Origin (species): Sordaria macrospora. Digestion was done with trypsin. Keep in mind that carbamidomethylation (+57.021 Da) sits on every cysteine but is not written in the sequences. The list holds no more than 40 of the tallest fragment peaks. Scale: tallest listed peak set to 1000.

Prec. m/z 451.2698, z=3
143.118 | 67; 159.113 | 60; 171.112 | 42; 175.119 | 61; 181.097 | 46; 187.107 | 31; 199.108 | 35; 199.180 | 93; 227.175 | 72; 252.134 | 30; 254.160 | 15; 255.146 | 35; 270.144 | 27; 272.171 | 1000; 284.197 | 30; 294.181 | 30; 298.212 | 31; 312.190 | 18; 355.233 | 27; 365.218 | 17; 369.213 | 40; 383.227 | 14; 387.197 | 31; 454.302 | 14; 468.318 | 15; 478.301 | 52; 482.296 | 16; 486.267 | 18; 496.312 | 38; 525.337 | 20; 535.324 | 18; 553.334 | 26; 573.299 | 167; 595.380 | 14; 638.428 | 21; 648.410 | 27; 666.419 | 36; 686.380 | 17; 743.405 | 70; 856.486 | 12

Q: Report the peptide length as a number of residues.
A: Residue count: 13.

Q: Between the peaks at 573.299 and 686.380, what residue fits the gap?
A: Taking the difference yields 113.081, in agreement with leucine or isoleucine (L/I), residue mass 113.084.

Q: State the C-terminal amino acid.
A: It is arginine (R).

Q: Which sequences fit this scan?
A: {"LLAPTIGISVDPR": "near certain, 99%"}

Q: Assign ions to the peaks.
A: 143.12 = int IG-CO | 159.11 = int SV-CO | 171.11 = int IG | 175.12 = y1 | 181.10 = int PT-H2O | 187.11 = int SV | 199.11 = int PT | 199.18 = a2 | 227.18 = b2 | 252.13 = int APT-H2O | 254.16 = y2-H2O | 255.15 = y2-NH3 | 270.14 = int APT | 272.17 = y2 | 284.20 = int IGI | 294.18 = int PTI-H2O | 298.21 = b3 | 312.19 = int PTI | 369.21 = int PTIG | 383.23 = int LAPT | 387.20 = y3 | 468.32 = a5 | 478.30 = b5-H2O | 482.30 = int PTIGI | 486.27 = y4 | 496.31 = b5 | 573.30 = y5 | 648.41 = b7-H2O | 666.42 = b7 | 686.38 = y6 | 743.41 = y7 | 856.49 = y8

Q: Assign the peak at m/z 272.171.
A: Ion: y2. m/z: 272.171. Corresponds to the last 2 residues (PR), charge 1+.